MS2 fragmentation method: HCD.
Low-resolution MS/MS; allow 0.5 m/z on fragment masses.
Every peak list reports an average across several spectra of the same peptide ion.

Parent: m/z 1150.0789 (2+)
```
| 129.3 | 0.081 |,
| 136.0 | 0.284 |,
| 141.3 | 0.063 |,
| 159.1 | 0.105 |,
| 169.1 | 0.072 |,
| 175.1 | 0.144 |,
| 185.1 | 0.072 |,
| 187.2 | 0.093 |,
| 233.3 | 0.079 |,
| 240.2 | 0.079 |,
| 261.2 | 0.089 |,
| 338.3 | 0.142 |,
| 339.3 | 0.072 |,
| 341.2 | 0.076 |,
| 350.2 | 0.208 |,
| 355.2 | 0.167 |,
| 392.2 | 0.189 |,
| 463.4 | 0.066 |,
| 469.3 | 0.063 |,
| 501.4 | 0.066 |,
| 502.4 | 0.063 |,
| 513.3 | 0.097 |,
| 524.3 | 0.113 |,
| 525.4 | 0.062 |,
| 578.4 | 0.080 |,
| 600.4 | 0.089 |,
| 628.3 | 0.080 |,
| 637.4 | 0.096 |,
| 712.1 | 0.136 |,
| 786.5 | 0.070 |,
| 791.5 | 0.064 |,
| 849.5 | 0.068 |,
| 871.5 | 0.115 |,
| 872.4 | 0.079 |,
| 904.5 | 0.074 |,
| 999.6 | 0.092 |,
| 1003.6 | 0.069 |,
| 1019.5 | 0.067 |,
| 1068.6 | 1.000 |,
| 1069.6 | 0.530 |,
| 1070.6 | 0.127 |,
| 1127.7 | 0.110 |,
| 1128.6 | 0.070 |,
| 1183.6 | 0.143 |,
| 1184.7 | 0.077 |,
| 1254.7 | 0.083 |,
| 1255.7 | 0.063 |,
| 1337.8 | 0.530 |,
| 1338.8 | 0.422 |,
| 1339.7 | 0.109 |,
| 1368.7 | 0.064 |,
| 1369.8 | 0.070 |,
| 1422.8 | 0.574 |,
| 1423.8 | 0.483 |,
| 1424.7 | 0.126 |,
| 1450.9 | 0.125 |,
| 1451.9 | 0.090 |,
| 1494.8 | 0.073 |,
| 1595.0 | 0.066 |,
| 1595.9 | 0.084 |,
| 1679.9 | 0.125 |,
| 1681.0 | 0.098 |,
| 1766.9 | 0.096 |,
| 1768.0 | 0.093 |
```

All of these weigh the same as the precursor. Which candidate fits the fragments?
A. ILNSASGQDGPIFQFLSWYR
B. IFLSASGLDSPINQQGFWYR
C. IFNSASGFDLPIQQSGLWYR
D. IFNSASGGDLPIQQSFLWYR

The answer is D. Count of matched b and y ions: 6 for A, 8 for B, 8 for C and 14 for D.

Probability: 99%
Marked peaks:
ion	m/z
immonium Y	136.0
immonium W	159.1
y1	175.1
a2	233.3
b2	261.2
y2	338.3
y3	524.3
y4	637.4
b9	849.5
y6	871.5
y6 13C	872.4
y7	999.6
y8	1127.7
y8 13C	1128.6
y10	1337.8
y10 13C	1338.8
y11	1450.9
y11 13C	1451.9
y14	1679.9
y14 13C	1681.0
y15	1766.9
y15 13C	1768.0